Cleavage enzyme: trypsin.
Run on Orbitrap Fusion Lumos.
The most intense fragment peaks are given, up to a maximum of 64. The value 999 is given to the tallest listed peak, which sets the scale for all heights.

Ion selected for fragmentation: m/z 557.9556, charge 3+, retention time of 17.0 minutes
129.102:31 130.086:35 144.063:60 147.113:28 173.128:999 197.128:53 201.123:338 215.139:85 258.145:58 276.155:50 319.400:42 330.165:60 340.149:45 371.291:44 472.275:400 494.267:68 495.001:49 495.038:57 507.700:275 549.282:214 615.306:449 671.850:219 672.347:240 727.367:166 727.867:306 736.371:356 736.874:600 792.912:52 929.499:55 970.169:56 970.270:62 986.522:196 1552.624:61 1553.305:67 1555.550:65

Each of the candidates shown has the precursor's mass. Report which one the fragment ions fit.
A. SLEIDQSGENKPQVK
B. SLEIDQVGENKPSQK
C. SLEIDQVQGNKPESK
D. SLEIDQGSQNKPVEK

D; SLEIDQGSQNKPVEK.

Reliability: 99%
Ions assigned:
m/z 129.10: y1-H2O
m/z 130.09: y1-NH3
m/z 147.11: y1
m/z 173.13: a2
m/z 197.13: int. PV
m/z 201.12: b2
m/z 258.15: y2-H2O
m/z 276.16: y2
m/z 330.17: b3
m/z 472.28: y4
m/z 549.28: y10-NH3++
m/z 615.31: y11++
m/z 671.85: y12++
m/z 672.35: y12++ isotope
m/z 727.37: y13-H2O++
m/z 736.37: y13++
m/z 736.87: y13++ isotope
m/z 792.91: y14++
m/z 929.50: y8
m/z 986.52: y9